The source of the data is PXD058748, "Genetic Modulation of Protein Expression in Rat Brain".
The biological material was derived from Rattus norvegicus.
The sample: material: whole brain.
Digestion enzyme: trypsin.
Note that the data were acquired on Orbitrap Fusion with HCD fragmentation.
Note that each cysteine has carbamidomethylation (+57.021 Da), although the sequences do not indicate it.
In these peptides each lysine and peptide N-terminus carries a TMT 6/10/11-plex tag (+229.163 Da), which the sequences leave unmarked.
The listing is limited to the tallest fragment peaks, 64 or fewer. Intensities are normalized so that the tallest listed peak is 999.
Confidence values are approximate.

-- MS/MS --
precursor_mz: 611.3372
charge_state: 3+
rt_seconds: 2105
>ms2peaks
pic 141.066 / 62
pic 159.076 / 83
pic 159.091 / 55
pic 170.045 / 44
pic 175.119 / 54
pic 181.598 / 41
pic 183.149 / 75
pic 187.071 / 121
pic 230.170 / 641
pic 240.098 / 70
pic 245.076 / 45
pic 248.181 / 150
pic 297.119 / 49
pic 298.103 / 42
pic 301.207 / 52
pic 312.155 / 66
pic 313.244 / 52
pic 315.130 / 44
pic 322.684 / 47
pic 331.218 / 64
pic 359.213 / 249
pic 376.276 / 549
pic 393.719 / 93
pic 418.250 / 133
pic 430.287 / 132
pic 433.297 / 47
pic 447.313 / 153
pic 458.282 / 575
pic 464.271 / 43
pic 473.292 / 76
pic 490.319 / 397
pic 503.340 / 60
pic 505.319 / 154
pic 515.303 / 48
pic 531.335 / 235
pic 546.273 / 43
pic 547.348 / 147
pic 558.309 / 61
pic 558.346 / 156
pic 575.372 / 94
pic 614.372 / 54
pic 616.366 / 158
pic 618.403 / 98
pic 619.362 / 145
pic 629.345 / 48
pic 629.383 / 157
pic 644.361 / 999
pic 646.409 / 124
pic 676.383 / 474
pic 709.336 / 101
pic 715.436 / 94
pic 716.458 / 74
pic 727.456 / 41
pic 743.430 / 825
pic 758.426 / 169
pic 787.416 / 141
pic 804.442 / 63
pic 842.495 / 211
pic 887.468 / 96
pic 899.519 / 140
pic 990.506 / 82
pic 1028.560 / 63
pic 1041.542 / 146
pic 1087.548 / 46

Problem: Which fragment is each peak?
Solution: 376.28 y1, 490.32 y2, 619.36 y3, 676.38 y4, 804.44 y5, 990.51 y7, 359.21 b1, 458.28 b2, 644.36 b3, 743.43 b4, 842.50 b5, 899.52 b6, 1028.56 b7, 473.29 y2-NH3, 787.42 y5-NH3, 393.72 y5-H2O++, 331.22 a1, 430.29 a2, 616.37 a3, 715.44 a4, 159.08 internal-GE-CO, 187.07 internal-GE, 297.12 internal-GEQ-H2O, 315.13 internal-GEQ, 159.09 imm W, 230.17 cleaved tag

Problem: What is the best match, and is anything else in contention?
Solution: EVWVVGEQGENK
Conf.: 99%
Not ruled out: none in contention

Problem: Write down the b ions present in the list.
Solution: b1, b2, b3, b4, b5, b6 and b7.

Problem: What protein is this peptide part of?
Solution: UEV and lactate/malate dehyrogenase domains (Uevld, A0A8I6ALM7), residues 342 to 353 (shared; other genes: 1).

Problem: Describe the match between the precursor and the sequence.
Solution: We calculate m/z 611.3367, so the error is +0.9 ppm.